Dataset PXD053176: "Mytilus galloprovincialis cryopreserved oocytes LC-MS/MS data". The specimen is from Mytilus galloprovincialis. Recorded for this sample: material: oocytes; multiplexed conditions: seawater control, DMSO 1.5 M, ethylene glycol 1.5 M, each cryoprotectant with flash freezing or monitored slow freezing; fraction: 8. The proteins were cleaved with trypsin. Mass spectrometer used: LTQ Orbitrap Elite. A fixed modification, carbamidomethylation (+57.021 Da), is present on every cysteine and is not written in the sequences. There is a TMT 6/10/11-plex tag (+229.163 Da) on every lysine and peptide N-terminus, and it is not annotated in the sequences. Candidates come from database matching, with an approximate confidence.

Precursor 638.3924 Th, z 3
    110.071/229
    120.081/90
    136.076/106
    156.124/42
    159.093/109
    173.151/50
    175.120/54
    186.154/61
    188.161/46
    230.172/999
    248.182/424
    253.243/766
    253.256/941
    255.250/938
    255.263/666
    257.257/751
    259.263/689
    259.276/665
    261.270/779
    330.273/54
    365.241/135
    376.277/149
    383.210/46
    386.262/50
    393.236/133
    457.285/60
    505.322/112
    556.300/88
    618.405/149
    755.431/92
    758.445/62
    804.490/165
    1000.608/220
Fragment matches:
376.277: y1
505.322: y2
618.405: y3
804.490: y4
1000.608: y6
393.236: b1
556.300: b2
457.285: b3^2
365.241: a1
136.076: Y immonium
159.093: W immonium
230.172: intact tag
Top hit: YYKPVWLEK
Estimated confidence: good
Modifications: only the fixed ones
Elemental formula: C86[13C]12H148N15[15N]3O20
Calculated mass: 1912.1431 Da
Bonds covered: 7 of 8
Protein: Cytochrome b561 domain-containing protein (MGAL_10B061520, A0A8B6H1S3)
Residues whose order the peaks leave open: P4-V5